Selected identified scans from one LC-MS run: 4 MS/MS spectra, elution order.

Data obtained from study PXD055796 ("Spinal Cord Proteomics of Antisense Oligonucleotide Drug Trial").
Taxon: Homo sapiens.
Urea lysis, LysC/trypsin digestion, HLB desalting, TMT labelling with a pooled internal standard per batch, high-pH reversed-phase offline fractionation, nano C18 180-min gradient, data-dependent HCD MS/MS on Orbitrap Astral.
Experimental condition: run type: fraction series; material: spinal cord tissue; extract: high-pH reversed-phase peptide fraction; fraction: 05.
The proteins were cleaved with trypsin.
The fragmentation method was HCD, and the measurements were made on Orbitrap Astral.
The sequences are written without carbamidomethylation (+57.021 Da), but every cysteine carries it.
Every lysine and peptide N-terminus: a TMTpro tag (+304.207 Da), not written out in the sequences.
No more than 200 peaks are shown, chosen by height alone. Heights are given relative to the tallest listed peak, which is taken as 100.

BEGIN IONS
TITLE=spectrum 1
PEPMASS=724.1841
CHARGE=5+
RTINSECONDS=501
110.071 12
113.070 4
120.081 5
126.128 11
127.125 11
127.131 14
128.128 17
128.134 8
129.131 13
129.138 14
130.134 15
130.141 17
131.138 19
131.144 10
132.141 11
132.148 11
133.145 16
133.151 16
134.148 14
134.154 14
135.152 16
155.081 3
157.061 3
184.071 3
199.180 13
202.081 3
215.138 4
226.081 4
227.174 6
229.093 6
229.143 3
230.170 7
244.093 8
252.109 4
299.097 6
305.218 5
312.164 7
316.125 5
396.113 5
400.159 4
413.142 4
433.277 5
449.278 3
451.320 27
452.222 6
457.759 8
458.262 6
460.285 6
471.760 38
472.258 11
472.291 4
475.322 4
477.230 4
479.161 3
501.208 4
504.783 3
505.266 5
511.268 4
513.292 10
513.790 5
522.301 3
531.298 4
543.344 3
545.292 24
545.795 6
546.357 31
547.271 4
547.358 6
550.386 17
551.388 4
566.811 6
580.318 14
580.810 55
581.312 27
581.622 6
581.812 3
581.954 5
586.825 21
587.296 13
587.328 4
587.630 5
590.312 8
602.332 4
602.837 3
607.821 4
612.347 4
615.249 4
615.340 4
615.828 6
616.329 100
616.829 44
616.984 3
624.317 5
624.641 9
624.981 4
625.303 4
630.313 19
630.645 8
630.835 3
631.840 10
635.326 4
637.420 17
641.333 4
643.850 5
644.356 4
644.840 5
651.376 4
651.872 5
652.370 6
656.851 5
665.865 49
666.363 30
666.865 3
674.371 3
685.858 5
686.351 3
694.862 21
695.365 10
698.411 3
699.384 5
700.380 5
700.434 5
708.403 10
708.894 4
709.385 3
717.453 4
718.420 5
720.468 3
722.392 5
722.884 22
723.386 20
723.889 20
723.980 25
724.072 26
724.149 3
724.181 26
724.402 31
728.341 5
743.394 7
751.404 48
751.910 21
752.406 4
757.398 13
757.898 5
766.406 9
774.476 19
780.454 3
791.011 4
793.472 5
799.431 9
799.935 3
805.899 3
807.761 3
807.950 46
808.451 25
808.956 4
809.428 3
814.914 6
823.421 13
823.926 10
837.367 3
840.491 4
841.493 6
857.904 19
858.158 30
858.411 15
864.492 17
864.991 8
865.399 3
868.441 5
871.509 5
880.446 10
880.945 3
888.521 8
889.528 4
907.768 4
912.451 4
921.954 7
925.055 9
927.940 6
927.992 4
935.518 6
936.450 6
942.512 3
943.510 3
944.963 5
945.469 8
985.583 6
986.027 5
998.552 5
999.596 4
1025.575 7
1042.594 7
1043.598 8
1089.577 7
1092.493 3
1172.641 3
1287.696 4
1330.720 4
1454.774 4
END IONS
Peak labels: 616.329 b9^2, 580.810 b8^2, 665.865 b10^2, 751.404 y10^2, 807.950 y11^2, 616.829 b9^2 isotope, 471.760 b6^2, 666.363 b10^2 isotope, 581.312 b8^2 isotope, 451.320 y1, 724.181 parent^5 isotope, 723.980 parent^5, 808.451 y11^2 isotope, 545.292 b7^2, 694.862 y9^2, 751.910 y10^2 isotope, 586.825 y7^2, 774.476 y4, 131.138 tag reporter, 130.141 tag reporter, 864.492 y12^2, 550.386 y2, 637.420 y3, 128.128 tag reporter, 135.152 tag reporter, 133.151 tag reporter, 133.145 tag reporter, 130.134 tag reporter, 129.138 tag reporter, 134.154 tag reporter, 127.131 tag reporter, 134.148 tag reporter, 129.131 tag reporter, 199.180 internal II-CO, 823.421 b13^2, 757.398 b12-H2O^2, 110.071 H immonium, 132.141 tag reporter, 472.258 b6^2 isotope, 132.148 tag reporter, 126.128 tag reporter, 127.125 tag reporter, 695.365 y9^2 isotope, 131.144 tag reporter, 880.446 b14^2, 513.292 y6^2, 823.926 b13^2 isotope, 708.403 b4, 799.431 y11-NH3^2, 766.406 b12^2, 128.134 tag reporter, 945.469 b15^2 isotope, 244.093 internal NE, 864.991 y12^2 isotope, 888.521 y5, 1025.575 y6, 1089.577 b7, 227.174 internal II, 229.093 internal NN, 936.450 b15-NH3^2, 545.795 b7^2 isotope, 814.914 b13-NH3^2, 120.081 F immonium, 685.858 y9-H2O^2, 944.963 b15^2, 513.790 y6^2 isotope, 316.125 internal NSN, 433.277 b1, 656.851 b10-H2O^2, 757.898 b12-H2O^2 isotope, 986.027 y14^2, 551.388 y2 isotope, 752.406 y10^2 2nd isotope, 252.109 internal HN, 215.138 internal IT, 607.821 b9-NH3^2, 808.956 y11^2 2nd isotope, 501.208 internal TDFH, 635.326 y8-H2O^2, 889.528 y5 isotope, 400.159 internal DFH, 587.328 y7^2 isotope, 1330.720 b10, 477.230 internal ITDF, 226.081 internal NE-H2O, 651.376 b3, 202.081 internal NS, 666.865 b10^2 2nd isotope, 880.945 b14^2 isotope, 581.812 b8^2 2nd isotope, 799.935 y11-NH3^2 isotope, 504.783 y6-NH3^2, 943.510 b6 isotope, 1172.641 y7, 942.512 b6, 184.071 internal NS-H2O, 155.081 internal GP
Best hit: QFAGPHFAAVNSNNEIIITDFHNHSVK selected as M+1 [99%]
Mods: only the fixed ones
Matched intensity: 65%
Backbone bonds with an ion: 22 of 26
Source protein: Tripartite motif-containing protein 2 (TRIM2, Q9C040)
Order not shown by the fragments: F2-A3, P5-H6, N11-S12, T19-D20

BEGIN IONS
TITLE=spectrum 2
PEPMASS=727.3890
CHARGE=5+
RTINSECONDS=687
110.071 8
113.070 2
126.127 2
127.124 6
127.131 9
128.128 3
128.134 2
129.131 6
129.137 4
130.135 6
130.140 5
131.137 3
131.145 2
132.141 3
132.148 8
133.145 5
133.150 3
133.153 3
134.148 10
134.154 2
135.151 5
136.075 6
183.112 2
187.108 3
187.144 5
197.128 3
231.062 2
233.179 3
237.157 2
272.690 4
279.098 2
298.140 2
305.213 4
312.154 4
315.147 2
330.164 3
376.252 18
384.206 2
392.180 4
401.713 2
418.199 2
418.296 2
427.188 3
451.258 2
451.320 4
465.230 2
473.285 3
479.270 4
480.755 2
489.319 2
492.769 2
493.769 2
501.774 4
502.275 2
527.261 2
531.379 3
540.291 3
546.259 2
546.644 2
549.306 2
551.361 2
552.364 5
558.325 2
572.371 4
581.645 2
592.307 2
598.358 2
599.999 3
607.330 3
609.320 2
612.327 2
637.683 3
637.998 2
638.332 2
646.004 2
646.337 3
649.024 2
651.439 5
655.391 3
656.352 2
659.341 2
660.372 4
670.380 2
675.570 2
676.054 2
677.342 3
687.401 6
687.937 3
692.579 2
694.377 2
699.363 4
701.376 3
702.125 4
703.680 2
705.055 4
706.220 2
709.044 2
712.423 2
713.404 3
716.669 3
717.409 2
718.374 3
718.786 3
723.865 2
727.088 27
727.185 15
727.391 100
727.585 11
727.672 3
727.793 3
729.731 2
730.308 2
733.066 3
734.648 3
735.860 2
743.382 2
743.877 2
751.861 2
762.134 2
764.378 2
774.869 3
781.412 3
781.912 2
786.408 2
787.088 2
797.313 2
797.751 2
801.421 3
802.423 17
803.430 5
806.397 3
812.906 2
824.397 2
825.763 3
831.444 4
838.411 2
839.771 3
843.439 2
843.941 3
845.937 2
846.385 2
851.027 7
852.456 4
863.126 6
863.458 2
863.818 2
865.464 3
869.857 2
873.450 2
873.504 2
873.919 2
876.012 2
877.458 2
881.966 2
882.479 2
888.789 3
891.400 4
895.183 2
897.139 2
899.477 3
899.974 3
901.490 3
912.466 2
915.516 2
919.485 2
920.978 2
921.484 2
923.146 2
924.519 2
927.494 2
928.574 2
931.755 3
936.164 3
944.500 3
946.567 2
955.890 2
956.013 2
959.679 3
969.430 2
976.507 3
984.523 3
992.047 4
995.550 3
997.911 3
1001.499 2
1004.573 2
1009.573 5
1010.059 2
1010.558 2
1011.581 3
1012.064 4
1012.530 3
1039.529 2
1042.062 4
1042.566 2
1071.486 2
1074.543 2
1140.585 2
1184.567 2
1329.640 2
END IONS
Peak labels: 376.252 b1, 802.423 b5, 134.148 tag reporter, 127.131 tag reporter, 132.148 tag reporter, 110.071 H immonium, 130.135 tag reporter, 687.401 b4, 136.075 Y immonium, 127.124 tag reporter, 129.131 tag reporter, 135.151 tag reporter, 133.145 tag reporter, 651.439 y3, 552.364 y2, 803.430 b5 isotope, 130.140 tag reporter, 312.154 internal PVD, 392.180 internal LDY, 305.213 whole tag, 572.371 b3, 129.137 tag reporter, 451.320 y1, 133.150 tag reporter, 843.941 y12-NH3^2 isotope, 131.137 tag reporter, 132.141 tag reporter, 901.490 b6, 133.153 tag reporter, 330.164 internal TLD, 1012.530 y15^2, 984.523 b7-H2O, 128.128 tag reporter, 131.145 tag reporter, 873.504 a6, 843.439 y12-NH3^2, 128.134 tag reporter, 709.044 y16^3, 134.154 tag reporter, 956.013 b15-H2O^2, 126.127 tag reporter
Best hit: APVDDVTLDYLTALHVAAHCGHYRVTK selected as M+2 [85%]
Mods: only the fixed ones
Matched intensity: 27%
Backbone bonds with an ion: 10 of 26
Source protein: Ankyrin-2 (ANK2, Q01484)
Order not shown by the fragments: P2-V3, T7-L11, A13-R24

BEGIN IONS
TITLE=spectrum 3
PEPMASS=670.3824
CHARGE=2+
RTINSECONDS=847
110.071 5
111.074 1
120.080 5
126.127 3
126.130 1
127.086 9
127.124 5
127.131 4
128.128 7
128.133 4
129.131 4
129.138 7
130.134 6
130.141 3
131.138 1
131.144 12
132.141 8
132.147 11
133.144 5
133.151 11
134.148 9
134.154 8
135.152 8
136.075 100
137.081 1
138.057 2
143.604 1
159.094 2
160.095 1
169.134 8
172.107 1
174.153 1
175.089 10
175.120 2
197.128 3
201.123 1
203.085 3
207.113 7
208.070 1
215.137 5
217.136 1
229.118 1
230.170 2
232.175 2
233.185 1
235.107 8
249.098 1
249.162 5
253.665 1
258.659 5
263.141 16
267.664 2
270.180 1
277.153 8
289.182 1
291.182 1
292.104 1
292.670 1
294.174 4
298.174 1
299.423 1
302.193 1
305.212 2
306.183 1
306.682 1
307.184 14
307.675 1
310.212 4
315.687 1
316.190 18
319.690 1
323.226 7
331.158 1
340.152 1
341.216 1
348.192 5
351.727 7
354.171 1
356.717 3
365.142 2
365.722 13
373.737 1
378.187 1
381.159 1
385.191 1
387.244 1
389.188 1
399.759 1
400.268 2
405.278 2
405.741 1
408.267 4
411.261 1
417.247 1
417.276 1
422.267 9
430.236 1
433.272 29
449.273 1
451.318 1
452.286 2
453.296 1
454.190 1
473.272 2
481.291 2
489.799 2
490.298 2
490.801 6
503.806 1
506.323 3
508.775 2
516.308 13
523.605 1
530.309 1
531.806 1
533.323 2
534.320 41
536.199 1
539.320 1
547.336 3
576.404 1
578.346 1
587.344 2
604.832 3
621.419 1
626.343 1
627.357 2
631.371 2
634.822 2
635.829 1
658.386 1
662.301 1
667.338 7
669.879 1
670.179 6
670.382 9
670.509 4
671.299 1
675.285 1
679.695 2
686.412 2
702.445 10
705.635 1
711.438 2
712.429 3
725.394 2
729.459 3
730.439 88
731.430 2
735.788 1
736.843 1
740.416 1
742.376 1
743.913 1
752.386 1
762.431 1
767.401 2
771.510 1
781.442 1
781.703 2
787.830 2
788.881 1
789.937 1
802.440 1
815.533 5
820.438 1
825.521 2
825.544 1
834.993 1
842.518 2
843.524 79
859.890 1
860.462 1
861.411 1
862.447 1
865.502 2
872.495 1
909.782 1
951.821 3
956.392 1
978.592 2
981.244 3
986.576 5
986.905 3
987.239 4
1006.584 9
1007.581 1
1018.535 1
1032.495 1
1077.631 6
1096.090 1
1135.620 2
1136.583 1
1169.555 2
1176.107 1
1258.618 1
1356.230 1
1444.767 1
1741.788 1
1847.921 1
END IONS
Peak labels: 136.075 Y immonium, 730.439 b4, 843.524 b5, 534.320 b2, 433.272 b1, 263.141 y2, 516.308 b2-H2O, 131.144 tag reporter, 133.151 tag reporter, 132.147 tag reporter, 175.089 internal AM-CO, 702.445 a4, 670.382 parent^2, 1006.584 b6, 134.148 tag reporter, 132.141 tag reporter, 277.153 internal LY, 169.134 internal PV-CO, 135.152 tag reporter, 134.154 tag reporter, 235.107 internal YA, 128.128 tag reporter, 207.113 internal YA-CO, 129.138 tag reporter, 1077.631 b7, 130.134 tag reporter, 127.124 tag reporter, 348.192 internal LYA, 815.533 a5, 133.144 tag reporter, 127.131 tag reporter, 129.131 tag reporter, 310.212 internal PVL, 128.133 tag reporter, 130.141 tag reporter, 203.085 internal AM, 197.128 internal PV, 712.429 b4-H2O, 506.323 a2, 126.127 tag reporter, 473.272 internal PVLY, 825.521 b5-H2O, 631.371 b3, 978.592 a6, 405.278 a1, 305.212 whole tag, 298.174 internal TPV, 131.138 tag reporter, 126.130 tag reporter, 411.261 internal TPVL, 1007.581 b6 isotope
Best hit: QTPVLYAML [99%]
Mods: only the fixed ones
Matched intensity: 65%
Backbone bonds with an ion: 7 of 8
Source protein: Myelin protein P0 (MPZ, P25189)
Order not shown by the fragments: M8-L9

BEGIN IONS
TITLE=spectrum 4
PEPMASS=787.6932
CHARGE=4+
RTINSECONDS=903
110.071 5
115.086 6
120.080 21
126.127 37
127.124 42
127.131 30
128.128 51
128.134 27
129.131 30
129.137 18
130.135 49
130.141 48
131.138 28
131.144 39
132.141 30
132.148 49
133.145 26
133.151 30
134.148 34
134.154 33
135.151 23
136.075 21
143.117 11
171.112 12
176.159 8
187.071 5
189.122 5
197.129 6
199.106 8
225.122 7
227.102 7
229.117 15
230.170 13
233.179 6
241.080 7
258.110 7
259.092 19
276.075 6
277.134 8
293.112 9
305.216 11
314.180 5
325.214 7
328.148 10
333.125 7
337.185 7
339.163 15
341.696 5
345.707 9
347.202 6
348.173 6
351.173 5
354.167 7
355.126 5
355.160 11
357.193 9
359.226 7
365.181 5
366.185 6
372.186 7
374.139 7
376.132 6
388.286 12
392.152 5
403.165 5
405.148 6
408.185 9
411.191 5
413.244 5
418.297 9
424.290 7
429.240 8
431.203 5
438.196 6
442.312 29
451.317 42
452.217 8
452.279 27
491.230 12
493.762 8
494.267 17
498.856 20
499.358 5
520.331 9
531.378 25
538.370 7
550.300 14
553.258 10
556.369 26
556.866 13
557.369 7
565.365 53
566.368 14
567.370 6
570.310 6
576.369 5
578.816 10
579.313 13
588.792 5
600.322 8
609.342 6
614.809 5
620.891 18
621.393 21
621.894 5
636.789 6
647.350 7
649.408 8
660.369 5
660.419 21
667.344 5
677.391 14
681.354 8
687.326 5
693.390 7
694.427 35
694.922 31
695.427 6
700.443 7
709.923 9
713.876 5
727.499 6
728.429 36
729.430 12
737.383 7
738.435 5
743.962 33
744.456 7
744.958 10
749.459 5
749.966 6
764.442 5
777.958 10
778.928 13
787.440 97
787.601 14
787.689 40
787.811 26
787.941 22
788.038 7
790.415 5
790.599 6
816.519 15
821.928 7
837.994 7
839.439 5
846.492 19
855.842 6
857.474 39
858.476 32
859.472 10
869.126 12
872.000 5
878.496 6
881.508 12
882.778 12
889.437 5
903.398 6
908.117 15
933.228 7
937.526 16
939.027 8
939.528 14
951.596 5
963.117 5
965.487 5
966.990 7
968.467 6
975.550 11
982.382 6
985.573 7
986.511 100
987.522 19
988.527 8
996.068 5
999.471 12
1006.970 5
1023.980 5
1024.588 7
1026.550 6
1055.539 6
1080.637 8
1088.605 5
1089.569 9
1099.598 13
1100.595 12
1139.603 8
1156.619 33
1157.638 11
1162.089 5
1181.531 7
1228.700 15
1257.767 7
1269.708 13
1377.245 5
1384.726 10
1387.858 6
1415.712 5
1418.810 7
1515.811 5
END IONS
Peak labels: 986.511 b5, 565.365 b2, 128.128 tag reporter, 130.135 tag reporter, 132.148 tag reporter, 130.141 tag reporter, 451.317 y1, 127.124 tag reporter, 857.474 b4, 131.144 tag reporter, 126.127 tag reporter, 728.429 b3, 694.427 y6^2, 134.148 tag reporter, 743.962 y7^2, 134.154 tag reporter, 1156.619 b7, 858.476 b4 isotope, 133.151 tag reporter, 132.141 tag reporter, 127.131 tag reporter, 129.131 tag reporter, 442.312 y2^2, 131.138 tag reporter, 128.134 tag reporter, 452.279 b1, 133.145 tag reporter, 556.369 y4^2, 135.151 tag reporter, 136.075 Y immonium, 621.393 y5^2 isotope, 120.080 F immonium, 498.856 y3^2, 259.092 internal EE, 987.522 b5 isotope, 620.891 y5^2, 129.137 tag reporter, 229.117 internal LD, 566.368 b2 isotope, 939.528 y11^2 isotope, 1099.598 b6, 1269.708 b8, 556.866 y4^2 isotope, 729.430 b3 isotope, 171.112 internal LG, 1100.595 b6 isotope, 881.508 y10^2, 305.216 whole tag, 143.117 internal LG-CO, 1384.726 b9, 859.472 b4 2nd isotope, 293.112 internal YE, 988.527 b5 2nd isotope, 1080.637 y14^2, 939.027 y11^2, 241.080 internal EE-H2O, 424.290 a1, 700.443 a3, 837.994 y9^2, 557.369 y4^2 2nd isotope, 1387.858 y6, 567.370 b2 2nd isotope, 621.894 y5^2 2nd isotope, 499.358 y3^2 isotope
Best hit: FLYEELGLDSTSVFEDLKK selected as M+2 [99%]
Mods: only the fixed ones
Matched intensity: 55%
Backbone bonds with an ion: 17 of 18
Source protein: Prolyl endopeptidase-like (PREPL, Q4J6C6)
Order not shown by the fragments: T11-S12